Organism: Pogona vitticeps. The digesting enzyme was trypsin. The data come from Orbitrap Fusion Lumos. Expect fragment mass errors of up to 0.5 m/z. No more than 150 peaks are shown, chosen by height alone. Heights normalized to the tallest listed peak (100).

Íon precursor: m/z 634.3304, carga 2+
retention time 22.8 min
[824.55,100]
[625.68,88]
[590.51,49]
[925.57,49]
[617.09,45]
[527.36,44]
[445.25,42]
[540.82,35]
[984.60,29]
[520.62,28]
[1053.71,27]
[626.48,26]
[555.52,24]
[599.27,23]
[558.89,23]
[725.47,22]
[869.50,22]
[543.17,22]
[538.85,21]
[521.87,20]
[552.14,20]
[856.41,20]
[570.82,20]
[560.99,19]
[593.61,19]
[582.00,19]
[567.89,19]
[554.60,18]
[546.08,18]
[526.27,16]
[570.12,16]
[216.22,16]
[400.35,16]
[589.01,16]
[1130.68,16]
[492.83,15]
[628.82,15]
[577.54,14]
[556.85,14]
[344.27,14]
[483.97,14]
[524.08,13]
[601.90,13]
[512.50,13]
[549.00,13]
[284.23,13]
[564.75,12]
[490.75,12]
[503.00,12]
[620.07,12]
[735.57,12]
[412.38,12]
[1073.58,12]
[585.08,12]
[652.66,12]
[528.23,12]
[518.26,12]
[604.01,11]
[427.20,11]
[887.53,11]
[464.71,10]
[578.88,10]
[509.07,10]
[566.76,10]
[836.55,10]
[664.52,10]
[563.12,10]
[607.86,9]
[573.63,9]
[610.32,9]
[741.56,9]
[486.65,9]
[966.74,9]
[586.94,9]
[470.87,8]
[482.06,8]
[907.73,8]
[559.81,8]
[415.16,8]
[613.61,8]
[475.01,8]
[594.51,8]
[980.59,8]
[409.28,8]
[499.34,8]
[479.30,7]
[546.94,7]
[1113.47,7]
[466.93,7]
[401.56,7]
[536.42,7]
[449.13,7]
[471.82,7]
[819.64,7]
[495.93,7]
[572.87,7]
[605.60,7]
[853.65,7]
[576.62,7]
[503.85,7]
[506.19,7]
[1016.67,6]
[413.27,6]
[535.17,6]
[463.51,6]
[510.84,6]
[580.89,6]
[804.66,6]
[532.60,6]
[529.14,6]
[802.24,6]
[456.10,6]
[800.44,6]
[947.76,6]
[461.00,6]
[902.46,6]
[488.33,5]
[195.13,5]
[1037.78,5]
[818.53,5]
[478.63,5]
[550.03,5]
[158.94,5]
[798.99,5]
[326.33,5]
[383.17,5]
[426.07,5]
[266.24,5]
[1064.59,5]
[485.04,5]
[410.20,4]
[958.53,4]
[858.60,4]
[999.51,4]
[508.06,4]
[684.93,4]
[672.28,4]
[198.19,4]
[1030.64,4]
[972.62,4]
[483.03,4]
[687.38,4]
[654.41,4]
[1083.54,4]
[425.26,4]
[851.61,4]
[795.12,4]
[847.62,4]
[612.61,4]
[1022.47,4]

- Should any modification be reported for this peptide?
  Modifications to report: none.

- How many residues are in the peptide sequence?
  The peptide has 11 residues.

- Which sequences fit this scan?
  1) HGGYKPTDKHK (very high)

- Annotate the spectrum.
  m/z 284.23: y2+
m/z 412.38: y3+
m/z 527.36: y4+
m/z 725.47: y6+
m/z 1016.67: y8+
m/z 509.07: y8++
m/z 1073.58: y9+
m/z 1130.68: y10+
m/z 195.13: b2+
m/z 415.16: b4+
m/z 856.41: b8+
m/z 984.60: b9+
m/z 266.24: y2-H2O+
m/z 836.55: y7-NH3+
m/z 526.27: b5-NH3+
m/z 625.68: precursor-H2O++
m/z 528.23: y4+ isotope

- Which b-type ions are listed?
  b2, b4, b8 and b9.

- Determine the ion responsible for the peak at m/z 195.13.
  That peak, m/z 195.13, is b2+: the first 2 residues (HG), charge 1+.

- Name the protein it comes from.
  Creatine kinase M-type (CKM, A0A6J0T6F6), residues 97 to 107.

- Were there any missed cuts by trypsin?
  Cleavage did not occur after K9; the total is 1.